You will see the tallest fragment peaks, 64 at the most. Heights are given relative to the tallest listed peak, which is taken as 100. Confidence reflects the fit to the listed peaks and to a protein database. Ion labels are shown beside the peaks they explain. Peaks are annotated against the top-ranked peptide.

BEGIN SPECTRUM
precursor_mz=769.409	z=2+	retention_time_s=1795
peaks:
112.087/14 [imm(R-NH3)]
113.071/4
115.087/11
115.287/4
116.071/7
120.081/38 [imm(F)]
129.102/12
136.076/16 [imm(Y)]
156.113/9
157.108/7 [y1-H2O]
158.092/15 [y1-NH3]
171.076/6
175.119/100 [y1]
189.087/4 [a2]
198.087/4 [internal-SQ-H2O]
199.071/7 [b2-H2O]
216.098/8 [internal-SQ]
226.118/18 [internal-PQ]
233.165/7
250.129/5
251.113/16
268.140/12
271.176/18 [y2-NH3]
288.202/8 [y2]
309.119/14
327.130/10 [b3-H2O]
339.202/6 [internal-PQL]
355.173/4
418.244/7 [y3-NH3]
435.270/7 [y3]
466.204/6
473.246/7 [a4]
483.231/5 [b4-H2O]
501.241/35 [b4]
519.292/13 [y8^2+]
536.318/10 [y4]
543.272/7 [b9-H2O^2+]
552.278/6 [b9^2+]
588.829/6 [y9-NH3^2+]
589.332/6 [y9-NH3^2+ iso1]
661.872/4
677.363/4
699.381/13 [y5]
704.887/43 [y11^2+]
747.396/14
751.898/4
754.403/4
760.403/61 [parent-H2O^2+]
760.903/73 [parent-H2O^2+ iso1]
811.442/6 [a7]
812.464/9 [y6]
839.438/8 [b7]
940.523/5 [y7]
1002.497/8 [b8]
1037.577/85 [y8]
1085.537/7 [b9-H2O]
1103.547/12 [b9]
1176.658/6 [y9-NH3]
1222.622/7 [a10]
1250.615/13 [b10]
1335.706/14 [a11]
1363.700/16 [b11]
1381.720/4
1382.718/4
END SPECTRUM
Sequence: ESQRPQLYTFLR
Probability: 0.99
Other candidates: none in contention
Elemental formula: C69H108N20O20
Calculated mass: 1536.8049 Da
Matched intensity: 83%
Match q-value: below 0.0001
From protein: Exported protein (VSAL_II0968, B6ESN1)
Precursor neutral mass: 1536.803 Da
Order taken from the database: S2-R4

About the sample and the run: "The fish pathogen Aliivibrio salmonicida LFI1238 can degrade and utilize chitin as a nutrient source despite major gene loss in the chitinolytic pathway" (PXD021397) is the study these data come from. The sample was taken from Aliivibrio salmonicida LFI1238. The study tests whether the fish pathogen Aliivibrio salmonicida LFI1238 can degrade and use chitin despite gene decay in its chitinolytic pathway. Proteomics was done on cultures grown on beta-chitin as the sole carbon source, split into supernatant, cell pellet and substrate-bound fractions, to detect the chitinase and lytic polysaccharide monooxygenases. The sample: strain: LFI1238; medium: minimal medium with 1% beta-chitin as sole carbon source; time: mid-exponential phase. The protease used was trypsin. Acquisition: HCD on Q Exactive.